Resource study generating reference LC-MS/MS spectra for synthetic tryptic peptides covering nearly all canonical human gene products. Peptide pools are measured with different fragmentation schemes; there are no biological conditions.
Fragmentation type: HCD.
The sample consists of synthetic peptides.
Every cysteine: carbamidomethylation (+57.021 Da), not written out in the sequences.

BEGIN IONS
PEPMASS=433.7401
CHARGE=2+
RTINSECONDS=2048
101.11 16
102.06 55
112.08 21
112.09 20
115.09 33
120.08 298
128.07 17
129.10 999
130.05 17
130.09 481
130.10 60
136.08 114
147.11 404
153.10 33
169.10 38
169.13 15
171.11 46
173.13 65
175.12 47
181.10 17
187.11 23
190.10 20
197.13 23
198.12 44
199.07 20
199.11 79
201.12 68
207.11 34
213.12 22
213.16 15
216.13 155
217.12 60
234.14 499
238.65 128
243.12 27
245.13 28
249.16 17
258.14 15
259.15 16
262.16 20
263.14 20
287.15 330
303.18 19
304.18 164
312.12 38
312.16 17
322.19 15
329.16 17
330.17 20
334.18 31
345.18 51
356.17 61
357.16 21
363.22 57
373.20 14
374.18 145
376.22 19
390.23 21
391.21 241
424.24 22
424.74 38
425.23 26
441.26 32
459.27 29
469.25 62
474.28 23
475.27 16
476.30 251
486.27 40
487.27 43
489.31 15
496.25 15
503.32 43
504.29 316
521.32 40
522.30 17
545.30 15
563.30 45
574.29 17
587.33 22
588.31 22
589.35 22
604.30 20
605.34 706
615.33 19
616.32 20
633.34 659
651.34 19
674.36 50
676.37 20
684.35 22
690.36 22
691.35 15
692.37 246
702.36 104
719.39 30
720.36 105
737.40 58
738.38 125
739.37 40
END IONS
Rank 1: FRSLESK
ID confidence: 0.99
PTMs: none | Elemental formula: C38H63N11O12 | Mass error: -0.1 ppm | Share of listed intensity explained: 75%
Identified fragments: [(147.11, "y1"), (234.14, "y2"), (563.30, "y5"), (304.18, "b2"), (391.21, "b3"), (504.29, "b4"), (633.34, "b5"), (720.36, "b6"), (129.10, "y1-H2O"), (130.09, "y1-NH3"), (216.13, "y2-H2O"), (217.12, "y2-NH3"), (345.18, "y3-H2O"), (287.15, "b2-NH3"), (373.20, "b3-H2O"), (374.18, "b3-NH3"), (487.27, "b4-NH3"), (615.33, "b5-H2O"), (702.36, "b6-H2O"), (476.30, "a4"), (605.34, "a5"), (692.37, "a6"), (424.74, "prec-H2O^2"), (173.13, "int SL-CO"), (201.12, "int SL"), (330.17, "int SLE"), (101.11, "immonium K"), (102.06, "immonium E"), (112.09, "immonium R-NH3"), (120.08, "immonium F"), (130.10, "y1-H2O isotope")]